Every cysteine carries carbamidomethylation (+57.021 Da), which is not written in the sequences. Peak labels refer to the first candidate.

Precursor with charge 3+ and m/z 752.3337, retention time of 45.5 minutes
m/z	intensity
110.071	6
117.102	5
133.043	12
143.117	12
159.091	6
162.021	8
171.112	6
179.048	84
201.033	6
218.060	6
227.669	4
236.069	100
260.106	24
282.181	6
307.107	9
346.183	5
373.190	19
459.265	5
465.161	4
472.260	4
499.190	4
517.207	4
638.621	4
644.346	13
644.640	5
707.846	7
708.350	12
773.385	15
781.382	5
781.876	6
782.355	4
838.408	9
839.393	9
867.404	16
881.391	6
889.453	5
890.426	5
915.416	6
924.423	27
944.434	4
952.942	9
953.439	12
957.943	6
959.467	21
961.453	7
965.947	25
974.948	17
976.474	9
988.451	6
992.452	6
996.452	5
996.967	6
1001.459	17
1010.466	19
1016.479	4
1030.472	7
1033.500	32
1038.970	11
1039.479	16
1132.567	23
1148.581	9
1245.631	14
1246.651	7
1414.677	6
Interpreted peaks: 110.071: imm H, 133.043: imm C(cam), 143.117: a2, 171.112: b2, 179.048: y1, 218.060: y2-H2O, 236.069: y2, 307.107: y3, 707.846: b13²⁺, 708.350: b13²⁺ isotope, 781.382: b14²⁺, 867.404: b16²⁺, 915.416: b17-H2O²⁺, 924.423: b17²⁺, 965.947: b18-H2O²⁺, 974.948: b18²⁺, 1001.459: b19-H2O²⁺, 1010.466: b19²⁺, 1030.472: b20-NH3²⁺, 1038.970: b20²⁺, 1039.479: b20²⁺ isotope, 1148.581: b11, 1414.677: b13
Peptide: GLTEGLHGFHVHEFGDNTAGC (90%)
Precursor mass error: -3.1 ppm; Cleavages seen: 9 of 20; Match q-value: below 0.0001; Termini: one end was not made by the enzyme; Residues whose order the peaks leave open: G1-L2, T3-V11, H12-E13, G15-D16

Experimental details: Organism(s): Homo sapiens. Sample conditions: material: colon biopsy tissue; clinical group: severe ulcerative colitis; treatment: none (no infliximab history). Protein digestion was performed with trypsin. Instrument: Orbitrap Exploris 480, HCD.